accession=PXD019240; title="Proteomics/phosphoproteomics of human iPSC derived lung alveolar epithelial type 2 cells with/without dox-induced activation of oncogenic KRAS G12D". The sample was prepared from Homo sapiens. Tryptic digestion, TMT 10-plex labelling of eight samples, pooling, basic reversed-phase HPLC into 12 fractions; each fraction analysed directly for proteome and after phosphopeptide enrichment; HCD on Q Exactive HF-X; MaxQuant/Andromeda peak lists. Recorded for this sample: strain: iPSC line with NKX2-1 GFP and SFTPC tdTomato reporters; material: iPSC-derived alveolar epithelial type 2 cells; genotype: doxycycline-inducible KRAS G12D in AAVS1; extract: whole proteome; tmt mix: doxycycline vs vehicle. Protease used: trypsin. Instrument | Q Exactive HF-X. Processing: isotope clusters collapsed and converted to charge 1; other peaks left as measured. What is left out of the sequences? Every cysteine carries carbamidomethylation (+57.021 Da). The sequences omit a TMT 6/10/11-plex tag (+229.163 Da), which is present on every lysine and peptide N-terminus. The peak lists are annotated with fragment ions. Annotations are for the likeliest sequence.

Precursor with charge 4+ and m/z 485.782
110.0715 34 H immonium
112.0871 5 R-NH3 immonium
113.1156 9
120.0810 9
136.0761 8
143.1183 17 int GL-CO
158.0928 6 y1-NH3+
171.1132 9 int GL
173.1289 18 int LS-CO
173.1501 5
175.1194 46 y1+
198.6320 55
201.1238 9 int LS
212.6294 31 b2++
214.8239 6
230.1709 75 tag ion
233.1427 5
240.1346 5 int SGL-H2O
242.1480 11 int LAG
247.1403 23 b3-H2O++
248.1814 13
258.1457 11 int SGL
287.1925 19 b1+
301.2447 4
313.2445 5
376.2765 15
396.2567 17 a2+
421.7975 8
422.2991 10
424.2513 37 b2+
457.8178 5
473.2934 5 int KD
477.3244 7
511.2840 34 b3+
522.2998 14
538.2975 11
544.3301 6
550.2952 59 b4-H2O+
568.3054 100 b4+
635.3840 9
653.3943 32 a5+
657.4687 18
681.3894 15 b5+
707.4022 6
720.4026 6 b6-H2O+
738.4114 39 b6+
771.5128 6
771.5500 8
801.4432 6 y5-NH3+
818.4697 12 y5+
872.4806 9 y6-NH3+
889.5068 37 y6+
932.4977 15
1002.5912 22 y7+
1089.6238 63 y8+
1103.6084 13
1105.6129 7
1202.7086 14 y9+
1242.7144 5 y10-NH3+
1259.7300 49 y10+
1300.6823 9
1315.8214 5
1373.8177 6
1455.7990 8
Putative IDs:
  GHSGLGLSLAGNKDR (secure, 99%)
Elemental formula: C77[13C]8H144N24[15N]2O25
Calculated mass: 1939.1005 Da
Matched intensity: 74%
Cleavages seen: 11 of 14
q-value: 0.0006
Protein match: Multiple PDZ domain protein (MPDZ, O75970)
Observed mass: 1939.099 Da
Order taken from the database: G11-D14